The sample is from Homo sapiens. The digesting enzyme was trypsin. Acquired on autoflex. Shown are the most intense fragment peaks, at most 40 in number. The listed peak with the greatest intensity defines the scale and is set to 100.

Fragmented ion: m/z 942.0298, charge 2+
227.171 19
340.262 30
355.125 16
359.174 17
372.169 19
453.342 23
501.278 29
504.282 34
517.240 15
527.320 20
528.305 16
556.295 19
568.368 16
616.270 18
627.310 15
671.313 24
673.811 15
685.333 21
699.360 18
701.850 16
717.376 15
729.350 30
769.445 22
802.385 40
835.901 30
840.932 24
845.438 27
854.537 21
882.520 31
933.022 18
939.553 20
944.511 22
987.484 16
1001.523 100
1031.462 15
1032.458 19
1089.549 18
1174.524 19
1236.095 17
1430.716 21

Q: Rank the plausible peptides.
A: LLIIDSNLGVQDVENLK
Probability correct: 99%

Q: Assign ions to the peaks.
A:
717.38,y6
845.44,y7
944.51,y8
1001.52,y9
1430.72,y13
227.17,b2
340.26,b3
453.34,b4
568.37,b5
769.45,b7
882.52,b8
939.55,b9
699.36,y6-H2O
854.54,a8
933.02,precursor-H2O++

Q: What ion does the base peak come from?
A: The annotation at m/z 1001.523 is y9, which stands for the last 9 residues (GVQDVENLK), charge 1+.

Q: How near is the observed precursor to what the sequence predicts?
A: Error +2.1 ppm vs. calculated m/z 942.0278.